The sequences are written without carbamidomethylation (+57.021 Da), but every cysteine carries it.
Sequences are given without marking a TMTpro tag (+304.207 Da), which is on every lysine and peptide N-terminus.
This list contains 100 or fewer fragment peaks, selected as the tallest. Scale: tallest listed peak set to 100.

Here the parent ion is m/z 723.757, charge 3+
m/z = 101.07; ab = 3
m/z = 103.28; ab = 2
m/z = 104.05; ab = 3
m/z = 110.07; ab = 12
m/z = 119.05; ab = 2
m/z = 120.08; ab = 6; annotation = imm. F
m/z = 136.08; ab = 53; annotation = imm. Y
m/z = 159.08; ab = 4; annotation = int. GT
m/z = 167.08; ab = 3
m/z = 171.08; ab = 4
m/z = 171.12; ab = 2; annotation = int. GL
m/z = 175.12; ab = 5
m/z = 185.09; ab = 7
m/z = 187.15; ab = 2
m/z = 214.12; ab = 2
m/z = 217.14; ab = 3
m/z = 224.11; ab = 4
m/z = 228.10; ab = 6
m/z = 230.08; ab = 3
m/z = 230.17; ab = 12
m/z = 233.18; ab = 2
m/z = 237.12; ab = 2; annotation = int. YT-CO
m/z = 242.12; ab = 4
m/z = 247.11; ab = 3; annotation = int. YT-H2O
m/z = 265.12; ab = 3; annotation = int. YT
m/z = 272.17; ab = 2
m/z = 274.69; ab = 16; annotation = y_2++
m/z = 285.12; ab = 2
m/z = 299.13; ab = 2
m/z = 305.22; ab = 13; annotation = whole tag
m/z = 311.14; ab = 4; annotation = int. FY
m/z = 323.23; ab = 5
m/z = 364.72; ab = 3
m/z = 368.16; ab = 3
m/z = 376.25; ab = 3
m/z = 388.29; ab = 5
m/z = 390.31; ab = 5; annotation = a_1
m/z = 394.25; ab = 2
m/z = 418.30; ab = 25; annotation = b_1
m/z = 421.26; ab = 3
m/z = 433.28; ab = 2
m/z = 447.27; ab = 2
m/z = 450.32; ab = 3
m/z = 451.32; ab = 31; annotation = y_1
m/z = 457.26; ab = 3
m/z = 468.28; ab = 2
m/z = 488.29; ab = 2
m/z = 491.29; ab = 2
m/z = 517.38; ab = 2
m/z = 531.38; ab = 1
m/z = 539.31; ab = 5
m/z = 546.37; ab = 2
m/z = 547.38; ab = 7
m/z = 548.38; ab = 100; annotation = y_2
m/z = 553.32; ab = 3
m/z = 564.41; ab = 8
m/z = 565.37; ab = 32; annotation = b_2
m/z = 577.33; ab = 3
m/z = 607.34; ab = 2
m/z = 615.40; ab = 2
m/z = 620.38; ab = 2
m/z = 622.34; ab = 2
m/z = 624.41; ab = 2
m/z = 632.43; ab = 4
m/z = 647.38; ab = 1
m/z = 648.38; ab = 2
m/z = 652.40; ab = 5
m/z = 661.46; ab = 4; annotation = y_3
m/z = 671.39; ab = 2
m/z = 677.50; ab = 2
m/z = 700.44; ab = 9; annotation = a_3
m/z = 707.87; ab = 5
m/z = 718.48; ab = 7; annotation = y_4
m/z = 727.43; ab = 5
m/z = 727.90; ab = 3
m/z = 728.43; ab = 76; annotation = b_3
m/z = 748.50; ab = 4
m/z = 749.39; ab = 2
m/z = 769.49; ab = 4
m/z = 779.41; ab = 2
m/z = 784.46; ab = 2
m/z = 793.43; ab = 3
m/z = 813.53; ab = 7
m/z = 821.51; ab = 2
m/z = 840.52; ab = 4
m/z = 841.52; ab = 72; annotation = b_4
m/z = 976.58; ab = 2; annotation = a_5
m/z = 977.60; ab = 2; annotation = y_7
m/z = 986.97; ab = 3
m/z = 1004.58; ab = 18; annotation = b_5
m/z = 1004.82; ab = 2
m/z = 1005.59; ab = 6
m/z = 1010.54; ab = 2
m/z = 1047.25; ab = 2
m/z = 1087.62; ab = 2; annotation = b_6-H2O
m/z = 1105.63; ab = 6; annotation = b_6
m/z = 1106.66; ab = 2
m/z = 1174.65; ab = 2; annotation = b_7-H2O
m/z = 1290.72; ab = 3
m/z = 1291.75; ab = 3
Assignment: LFYIYTSGTTGLPK (confidence 99%)
Monoisotopic mass: 2168.2378 Da
Backbone bonds with an ion: 11 of 13
Measured neutral mass: 2168.249 Da

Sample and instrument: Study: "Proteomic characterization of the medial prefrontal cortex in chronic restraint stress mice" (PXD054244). The origin of the sample is Mus musculus. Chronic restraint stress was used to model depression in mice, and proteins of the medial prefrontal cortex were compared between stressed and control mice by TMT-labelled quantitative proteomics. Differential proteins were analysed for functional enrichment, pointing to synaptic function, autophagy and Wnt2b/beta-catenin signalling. Conditions of this sample: material: medial prefrontal cortex. Enzyme: trypsin. The mass spectrometer used for acquisition was Orbitrap Fusion Lumos.